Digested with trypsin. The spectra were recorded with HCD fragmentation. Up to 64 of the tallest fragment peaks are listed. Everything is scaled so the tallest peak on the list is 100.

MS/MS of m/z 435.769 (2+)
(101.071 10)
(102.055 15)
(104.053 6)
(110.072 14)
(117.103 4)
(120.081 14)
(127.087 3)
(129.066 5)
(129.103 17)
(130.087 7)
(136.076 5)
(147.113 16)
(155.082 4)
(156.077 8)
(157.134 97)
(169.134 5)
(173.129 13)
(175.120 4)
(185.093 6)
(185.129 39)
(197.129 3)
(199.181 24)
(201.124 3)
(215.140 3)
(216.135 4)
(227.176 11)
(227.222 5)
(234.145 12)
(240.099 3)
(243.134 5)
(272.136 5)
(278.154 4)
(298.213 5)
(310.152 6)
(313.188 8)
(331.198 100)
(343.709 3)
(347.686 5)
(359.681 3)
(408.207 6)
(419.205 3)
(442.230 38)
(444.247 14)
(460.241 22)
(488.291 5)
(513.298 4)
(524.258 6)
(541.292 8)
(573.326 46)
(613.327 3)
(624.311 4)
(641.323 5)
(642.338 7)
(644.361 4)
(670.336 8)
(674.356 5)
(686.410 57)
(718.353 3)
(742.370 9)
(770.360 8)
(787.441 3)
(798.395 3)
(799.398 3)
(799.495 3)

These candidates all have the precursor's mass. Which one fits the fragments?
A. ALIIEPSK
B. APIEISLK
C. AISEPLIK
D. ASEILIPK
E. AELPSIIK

Which one? A, ALIIEPSK.

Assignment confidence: confident
Annotation:
E immonium	102.06
y1-H2O	129.10
y1-NH3	130.09
y1	147.11
a2	157.13
int(PS)	185.09
b2	185.13
int(LI-CO)	199.18
int(IE-CO)	215.14
y2-H2O	216.14
int(LI)	227.18
y2	234.15
int(IE)	243.13
b3	298.21
y3-H2O	313.19
y3	331.20
y6^2	343.71
y4-H2O	442.23
y4	460.24
y5	573.33
y6	686.41
y7	799.50